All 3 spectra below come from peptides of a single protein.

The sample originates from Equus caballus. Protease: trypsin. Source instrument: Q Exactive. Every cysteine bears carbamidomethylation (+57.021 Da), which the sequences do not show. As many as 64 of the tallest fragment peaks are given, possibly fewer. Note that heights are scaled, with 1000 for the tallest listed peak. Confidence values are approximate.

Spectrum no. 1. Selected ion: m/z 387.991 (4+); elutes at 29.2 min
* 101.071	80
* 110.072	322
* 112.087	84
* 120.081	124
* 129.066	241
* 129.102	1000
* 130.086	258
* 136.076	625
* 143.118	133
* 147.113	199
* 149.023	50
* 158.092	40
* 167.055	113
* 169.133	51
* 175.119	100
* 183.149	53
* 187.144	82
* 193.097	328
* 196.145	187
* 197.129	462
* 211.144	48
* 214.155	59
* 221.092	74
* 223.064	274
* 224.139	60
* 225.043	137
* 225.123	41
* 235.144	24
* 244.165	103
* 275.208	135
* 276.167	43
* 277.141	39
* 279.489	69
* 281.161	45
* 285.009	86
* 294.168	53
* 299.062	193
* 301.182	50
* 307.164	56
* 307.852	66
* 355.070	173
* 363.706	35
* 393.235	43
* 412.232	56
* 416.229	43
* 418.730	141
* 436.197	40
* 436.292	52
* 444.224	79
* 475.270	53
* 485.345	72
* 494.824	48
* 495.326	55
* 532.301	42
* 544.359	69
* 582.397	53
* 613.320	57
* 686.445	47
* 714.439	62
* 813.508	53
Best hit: QIGYVHRLPPLKK, probability 99%
Annotation:
* 101.071	80 "a1"
* 110.072	322 "imm. H"
* 112.087	84 "imm. R-NH3"
* 120.081	124 "none"
* 129.066	241 "none"
* 129.102	1000 "y1-H2O"
* 130.086	258 "y1-NH3"
* 136.076	625 "imm. Y"
* 143.118	133 "none"
* 147.113	199 "y1"
* 149.023	50 "none"
* 158.092	40 "none"
* 167.055	113 "none"
* 169.133	51 "none"
* 175.119	100 "none"
* 183.149	53 "none"
* 187.144	82 "none"
* 193.097	328 "none"
* 196.145	187 "none"
* 197.129	462 "none"
* 211.144	48 "none"
* 214.155	59 "a2"
* 221.092	74 "none"
* 223.064	274 "none"
* 224.139	60 "b2-H2O"
* 225.043	137 "none"
* 225.123	41 "b2-NH3"
* 235.144	24 "none"
* 244.165	103 "none"
* 275.208	135 "y2"
* 276.167	43 "none"
* 277.141	39 "none"
* 279.489	69 "none"
* 281.161	45 "b3-H2O"
* 285.009	86 "none"
* 294.168	53 "none"
* 299.062	193 "none"
* 301.182	50 "none"
* 307.164	56 "none"
* 307.852	66 "none"
* 355.070	173 "none"
* 363.706	35 "none"
* 393.235	43 "internal VHR"
* 412.232	56 "none"
* 416.229	43 "none"
* 418.730	141 "b7-H2O(2+)"
* 436.197	40 "none"
* 436.292	52 "internal PPLK"
* 444.224	79 "b4-H2O"
* 475.270	53 "b8-H2O(2+)"
* 485.345	72 "y4"
* 494.824	48 "y8(2+)"
* 495.326	55 "y8(2+) iso1"
* 532.301	42 "none"
* 544.359	69 "y9(2+)"
* 582.397	53 "y5"
* 613.320	57 "none"
* 686.445	47 "none"
* 714.439	62 "none"
* 813.508	53 "none"

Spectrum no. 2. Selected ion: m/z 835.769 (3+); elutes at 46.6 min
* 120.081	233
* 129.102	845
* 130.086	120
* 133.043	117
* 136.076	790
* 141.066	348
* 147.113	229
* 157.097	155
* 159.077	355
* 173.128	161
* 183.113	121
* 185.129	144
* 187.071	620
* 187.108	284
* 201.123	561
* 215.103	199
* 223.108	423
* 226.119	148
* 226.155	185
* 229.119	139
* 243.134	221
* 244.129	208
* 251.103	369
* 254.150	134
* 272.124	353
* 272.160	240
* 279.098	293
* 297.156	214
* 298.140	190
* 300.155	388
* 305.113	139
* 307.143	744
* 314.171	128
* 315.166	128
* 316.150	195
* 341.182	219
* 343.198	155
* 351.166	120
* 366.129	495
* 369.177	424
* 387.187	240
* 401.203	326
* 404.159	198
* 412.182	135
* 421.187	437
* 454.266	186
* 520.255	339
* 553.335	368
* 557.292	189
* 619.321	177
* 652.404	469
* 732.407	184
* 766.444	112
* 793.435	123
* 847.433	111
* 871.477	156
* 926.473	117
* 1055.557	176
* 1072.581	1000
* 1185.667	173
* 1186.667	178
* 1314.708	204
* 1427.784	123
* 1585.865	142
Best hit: ADLSYDVGVSALEIPKDIVVNCK, probability 99%
Annotation:
* 120.081	233 "none"
* 129.102	845 "y1-H2O"
* 130.086	120 "y1-NH3"
* 133.043	117 "imm. C(cam)"
* 136.076	790 "imm. Y"
* 141.066	348 "none"
* 147.113	229 "y1"
* 157.097	155 "internal VG"
* 159.077	355 "a2"
* 173.128	161 "internal LS-CO"
* 183.113	121 "internal LS-H2O"
* 185.129	144 "internal AL"
* 187.071	620 "b2"
* 187.108	284 "internal VS"
* 201.123	561 "internal LS"
* 215.103	199 "internal DV"
* 223.108	423 "internal SY-CO"
* 226.119	148 "none"
* 226.155	185 "internal PK"
* 229.119	139 "internal DL"
* 243.134	221 "internal LE"
* 244.129	208 "internal KD"
* 251.103	369 "internal SY"
* 254.150	134 "none"
* 272.124	353 "internal DVG"
* 272.160	240 "a3"
* 279.098	293 "internal YD"
* 297.156	214 "none"
* 298.140	190 "internal DLS-H2O"
* 300.155	388 "b3"
* 305.113	139 "none"
* 307.143	744 "y2"
* 314.171	128 "internal ALE"
* 315.166	128 "internal GVSA"
* 316.150	195 "internal DLS"
* 341.182	219 "internal PKD"
* 343.198	155 "internal VGVS"
* 351.166	120 "none"
* 366.129	495 "internal SYD"
* 369.177	424 "b4-H2O"
* 387.187	240 "b4"
* 401.203	326 "internal SALE"
* 404.159	198 "y3-NH3"
* 412.182	135 "none"
* 421.187	437 "y3"
* 454.266	186 "internal IPKD"
* 520.255	339 "y4"
* 553.335	368 "internal PKDIV"
* 557.292	189 "none"
* 619.321	177 "y5"
* 652.404	469 "internal PKDIVV"
* 732.407	184 "y6"
* 766.444	112 "none"
* 793.435	123 "y14(2+)"
* 847.433	111 "y7"
* 871.477	156 "y16(2+)"
* 926.473	117 "none"
* 1055.557	176 "y9-NH3"
* 1072.581	1000 "y9"
* 1185.667	173 "y10"
* 1186.667	178 "y10 iso1"
* 1314.708	204 "y11"
* 1427.784	123 "y12"
* 1585.865	142 "y14"

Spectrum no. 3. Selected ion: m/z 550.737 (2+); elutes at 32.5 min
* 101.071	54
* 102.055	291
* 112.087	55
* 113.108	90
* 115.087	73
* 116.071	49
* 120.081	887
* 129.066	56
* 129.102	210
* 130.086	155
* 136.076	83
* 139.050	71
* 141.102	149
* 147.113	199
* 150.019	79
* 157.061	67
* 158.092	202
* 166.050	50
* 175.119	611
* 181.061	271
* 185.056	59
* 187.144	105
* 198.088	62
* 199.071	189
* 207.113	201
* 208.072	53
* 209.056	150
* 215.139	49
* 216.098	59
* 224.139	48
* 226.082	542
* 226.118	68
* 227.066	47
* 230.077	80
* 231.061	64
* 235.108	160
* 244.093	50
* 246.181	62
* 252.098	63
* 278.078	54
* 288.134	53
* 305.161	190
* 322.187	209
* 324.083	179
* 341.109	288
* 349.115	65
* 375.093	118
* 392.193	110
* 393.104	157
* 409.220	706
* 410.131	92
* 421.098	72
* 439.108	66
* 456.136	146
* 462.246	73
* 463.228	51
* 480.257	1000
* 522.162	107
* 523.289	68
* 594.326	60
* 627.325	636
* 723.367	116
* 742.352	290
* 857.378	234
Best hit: ENDDFASFR, probability 99%
Annotation:
* 101.071	54 "none"
* 102.055	291 "a1"
* 112.087	55 "imm. R-NH3"
* 113.108	90 "none"
* 115.087	73 "none"
* 116.071	49 "none"
* 120.081	887 "imm. F"
* 129.066	56 "none"
* 129.102	210 "none"
* 130.086	155 "none"
* 136.076	83 "none"
* 139.050	71 "none"
* 141.102	149 "none"
* 147.113	199 "none"
* 150.019	79 "none"
* 157.061	67 "none"
* 158.092	202 "y1-NH3"
* 166.050	50 "none"
* 175.119	611 "y1"
* 181.061	271 "none"
* 185.056	59 "none"
* 187.144	105 "none"
* 198.088	62 "none"
* 199.071	189 "none"
* 207.113	201 "internal SF-CO"
* 208.072	53 "none"
* 209.056	150 "none"
* 215.139	49 "none"
* 216.098	59 "a2"
* 224.139	48 "none"
* 226.082	542 "b2-H2O"
* 226.118	68 "none"
* 227.066	47 "b2-NH3"
* 230.077	80 "internal ND"
* 231.061	64 "internal DD"
* 235.108	160 "internal SF"
* 244.093	50 "b2"
* 246.181	62 "none"
* 252.098	63 "none"
* 278.078	54 "none"
* 288.134	53 "none"
* 305.161	190 "y2-NH3"
* 322.187	209 "y2"
* 324.083	179 "none"
* 341.109	288 "b3-H2O"
* 349.115	65 "none"
* 375.093	118 "none"
* 392.193	110 "y3-NH3"
* 393.104	157 "none"
* 409.220	706 "y3"
* 410.131	92 "none"
* 421.098	72 "none"
* 439.108	66 "none"
* 456.136	146 "b4-H2O"
* 462.246	73 "y4-H2O"
* 463.228	51 "y4-NH3"
* 480.257	1000 "y4"
* 522.162	107 "none"
* 523.289	68 "none"
* 594.326	60 "none"
* 627.325	636 "y5"
* 723.367	116 "none"
* 742.352	290 "y6"
* 857.378	234 "y7"

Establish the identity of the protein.
Histidine-rich glycoprotein (hrg, A0A915VF08).

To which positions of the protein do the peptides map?
ENDDFASFR (171-179), ADLSYDVGVSALEIPKDIVVNCK (223-245), QIGYVHRLPPLKK (438-450).

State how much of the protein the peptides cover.
The covered part amounts to 45 of 509 residues (9%).